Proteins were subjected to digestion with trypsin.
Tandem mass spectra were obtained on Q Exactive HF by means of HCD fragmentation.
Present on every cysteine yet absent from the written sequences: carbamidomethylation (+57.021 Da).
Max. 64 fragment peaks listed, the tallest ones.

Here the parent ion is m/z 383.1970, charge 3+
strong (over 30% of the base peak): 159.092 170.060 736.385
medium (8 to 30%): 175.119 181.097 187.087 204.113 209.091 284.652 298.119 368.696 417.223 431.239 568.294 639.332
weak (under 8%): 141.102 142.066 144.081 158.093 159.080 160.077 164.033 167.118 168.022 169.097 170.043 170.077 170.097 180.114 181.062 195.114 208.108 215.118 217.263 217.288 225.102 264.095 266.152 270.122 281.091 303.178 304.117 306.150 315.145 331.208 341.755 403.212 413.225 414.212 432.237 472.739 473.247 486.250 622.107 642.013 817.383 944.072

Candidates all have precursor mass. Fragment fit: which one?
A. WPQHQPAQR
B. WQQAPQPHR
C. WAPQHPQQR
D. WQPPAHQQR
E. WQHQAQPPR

Answer: D, WQPPAHQQR.

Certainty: firm
Annotated peaks:
141.102 → internal PA-CO
158.093 → y(1)-NH3
159.092 → imm. W
167.118 → internal PP-CO
169.097 → internal PA
175.119 → y(1)
195.114 → internal PP
266.152 → internal PPA
284.652 → y(4)++
298.119 → b(2)-NH3
303.178 → y(2)
315.145 → b(2)
368.696 → y(6)++
403.212 → internal PPAH
413.225 → y(3)-H2O
414.212 → y(3)-NH3
417.223 → y(7)++
431.239 → y(3)
472.739 → y(8)-NH3++
568.294 → y(4)
639.332 → y(5)
736.385 → y(6)